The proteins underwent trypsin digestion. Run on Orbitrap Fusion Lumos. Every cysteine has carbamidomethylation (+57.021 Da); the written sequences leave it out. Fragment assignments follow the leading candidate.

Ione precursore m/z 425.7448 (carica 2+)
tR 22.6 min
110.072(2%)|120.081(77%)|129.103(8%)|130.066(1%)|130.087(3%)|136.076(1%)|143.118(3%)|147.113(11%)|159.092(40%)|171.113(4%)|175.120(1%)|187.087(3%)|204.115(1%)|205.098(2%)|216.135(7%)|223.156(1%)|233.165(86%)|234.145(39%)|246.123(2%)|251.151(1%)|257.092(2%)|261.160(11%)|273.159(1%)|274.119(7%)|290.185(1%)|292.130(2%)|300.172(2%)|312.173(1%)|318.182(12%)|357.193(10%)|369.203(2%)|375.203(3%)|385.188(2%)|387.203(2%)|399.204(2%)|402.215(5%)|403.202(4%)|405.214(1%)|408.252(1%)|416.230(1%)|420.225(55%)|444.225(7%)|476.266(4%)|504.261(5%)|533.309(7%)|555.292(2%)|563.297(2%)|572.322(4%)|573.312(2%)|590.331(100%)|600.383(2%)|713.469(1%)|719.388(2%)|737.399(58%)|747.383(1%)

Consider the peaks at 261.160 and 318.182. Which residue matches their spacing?
Gap: 57.022 | Match: glycine (G) | Residue mass: 57.021

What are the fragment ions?
147.113 y1 +K, 234.145 y2 +S, 420.225 y3 +W, 533.309 y4 +I, 590.331 y5 +G, 737.399 y6 +F, 369.203 y6 2+, 261.160 b2 +LF, 318.182 b3 +G, 129.103 y1-H2O, 130.087 y1-NH3, 216.135 y2-H2O, 402.215 y3-H2O, 403.202 y3-NH3, 572.322 y5-H2O, 719.388 y6-H2O, 300.172 b3-H2O, 233.165 a2, 290.185 a3, 143.118 internal GI-CO, 171.113 internal GI, 205.098 internal FG, 246.123 internal WS-CO, 274.119 internal WS, 357.193 internal GIW, 387.203 internal IWS, 444.225 internal GIWS, 504.261 internal FGIW, 120.081 imm(F), 159.092 imm(W)

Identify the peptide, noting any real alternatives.
* LFGIWSK (99%)